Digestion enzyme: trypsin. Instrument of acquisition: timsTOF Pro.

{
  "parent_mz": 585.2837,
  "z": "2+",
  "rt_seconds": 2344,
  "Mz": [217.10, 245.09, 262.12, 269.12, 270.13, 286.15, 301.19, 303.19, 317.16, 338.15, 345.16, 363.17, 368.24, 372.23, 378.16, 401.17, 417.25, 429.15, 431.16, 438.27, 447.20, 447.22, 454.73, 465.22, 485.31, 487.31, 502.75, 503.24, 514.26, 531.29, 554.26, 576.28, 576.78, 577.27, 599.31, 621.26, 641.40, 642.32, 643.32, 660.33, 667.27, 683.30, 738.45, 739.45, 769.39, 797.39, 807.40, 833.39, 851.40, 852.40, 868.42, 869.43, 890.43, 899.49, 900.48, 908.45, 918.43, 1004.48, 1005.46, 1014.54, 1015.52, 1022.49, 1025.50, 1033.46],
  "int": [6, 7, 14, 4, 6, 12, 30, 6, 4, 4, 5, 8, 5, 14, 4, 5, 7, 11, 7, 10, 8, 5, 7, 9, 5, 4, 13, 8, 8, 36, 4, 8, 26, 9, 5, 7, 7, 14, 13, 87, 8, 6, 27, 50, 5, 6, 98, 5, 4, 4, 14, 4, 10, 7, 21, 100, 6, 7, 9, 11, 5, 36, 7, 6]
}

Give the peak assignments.
245.09 b2-NH3, 262.12 b2, 345.16 b3-H2O, 363.17 b3, 378.16 internal TFE, 417.25 y3, 454.73 y7++, 502.75 y8-H2O++, 503.24 y8-NH3++, 514.26 y4-NH3, 531.29 y4, 576.28 prec-H2O++, 576.78 prec-NH3++, 621.26 b5-H2O, 642.32 y5-H2O, 643.32 y5-NH3, 660.33 y5, 807.40 y6, 890.43 y7-H2O, 908.45 y7, 1004.48 y8-H2O, 1005.46 y8-NH3, 1022.49 y8

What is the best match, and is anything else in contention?
FNTFENEIR
Match confidence: 99%